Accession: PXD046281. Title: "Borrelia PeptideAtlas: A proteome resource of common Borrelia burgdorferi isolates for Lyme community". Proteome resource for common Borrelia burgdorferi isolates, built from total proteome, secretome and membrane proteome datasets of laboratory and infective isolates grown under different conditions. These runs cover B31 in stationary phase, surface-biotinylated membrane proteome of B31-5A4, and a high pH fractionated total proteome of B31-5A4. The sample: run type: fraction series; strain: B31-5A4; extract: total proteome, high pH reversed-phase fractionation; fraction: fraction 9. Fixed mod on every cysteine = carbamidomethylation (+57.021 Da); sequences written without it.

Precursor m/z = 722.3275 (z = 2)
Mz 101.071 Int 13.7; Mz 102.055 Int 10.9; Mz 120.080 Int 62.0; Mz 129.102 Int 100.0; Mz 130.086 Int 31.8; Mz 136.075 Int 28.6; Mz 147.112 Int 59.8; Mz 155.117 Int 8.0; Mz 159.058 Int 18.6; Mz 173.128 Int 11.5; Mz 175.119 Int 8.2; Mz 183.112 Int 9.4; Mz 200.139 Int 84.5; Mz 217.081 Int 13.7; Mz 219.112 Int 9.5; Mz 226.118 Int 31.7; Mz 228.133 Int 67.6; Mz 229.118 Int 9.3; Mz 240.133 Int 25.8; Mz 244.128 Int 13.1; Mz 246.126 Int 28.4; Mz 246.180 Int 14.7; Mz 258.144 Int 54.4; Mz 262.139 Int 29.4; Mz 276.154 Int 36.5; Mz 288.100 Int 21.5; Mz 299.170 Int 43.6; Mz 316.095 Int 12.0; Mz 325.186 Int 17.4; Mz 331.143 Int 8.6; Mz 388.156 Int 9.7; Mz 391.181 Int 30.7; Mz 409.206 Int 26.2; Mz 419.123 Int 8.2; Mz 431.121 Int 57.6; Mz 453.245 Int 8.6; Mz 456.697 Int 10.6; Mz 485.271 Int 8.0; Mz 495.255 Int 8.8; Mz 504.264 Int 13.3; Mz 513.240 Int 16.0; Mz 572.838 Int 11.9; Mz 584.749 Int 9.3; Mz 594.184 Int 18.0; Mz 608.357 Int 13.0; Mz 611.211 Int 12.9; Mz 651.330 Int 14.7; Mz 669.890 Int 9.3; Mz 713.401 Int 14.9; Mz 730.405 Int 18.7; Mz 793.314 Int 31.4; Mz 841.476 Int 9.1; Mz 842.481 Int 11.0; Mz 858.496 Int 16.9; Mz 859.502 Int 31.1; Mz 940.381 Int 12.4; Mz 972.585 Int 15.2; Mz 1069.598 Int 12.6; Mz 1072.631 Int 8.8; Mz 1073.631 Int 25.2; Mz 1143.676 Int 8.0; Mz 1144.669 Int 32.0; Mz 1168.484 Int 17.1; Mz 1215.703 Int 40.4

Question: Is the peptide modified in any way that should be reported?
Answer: Yes, it bears acetylation on the N-terminus, phosphorylation on T4 and deamidation on N9.

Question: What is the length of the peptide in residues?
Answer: Residue count: 11.

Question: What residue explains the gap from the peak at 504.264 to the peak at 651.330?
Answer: Here the gap is 147.066, a match for phenylalanine (F) with its residue mass of 147.068.

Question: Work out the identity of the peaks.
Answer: y1 +K = 147.112 | y2 +E = 276.154 | y3 +N[+0.9840] = 391.181 | y4 +L = 504.264 | y5 +F = 651.330 | b6 = 793.314 | b7 +F = 940.381 | b9 +LN[+0.9840] = 1168.484 | y1-H2O = 129.102 | y1-NH3 = 130.086 | y2-H2O = 258.144 | immonium E = 102.055 | immonium F = 120.080

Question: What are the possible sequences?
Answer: [+42.0106]-NEIT[+79.9663]NVFLN[+0.9840]EK
Chance of being right: 0.99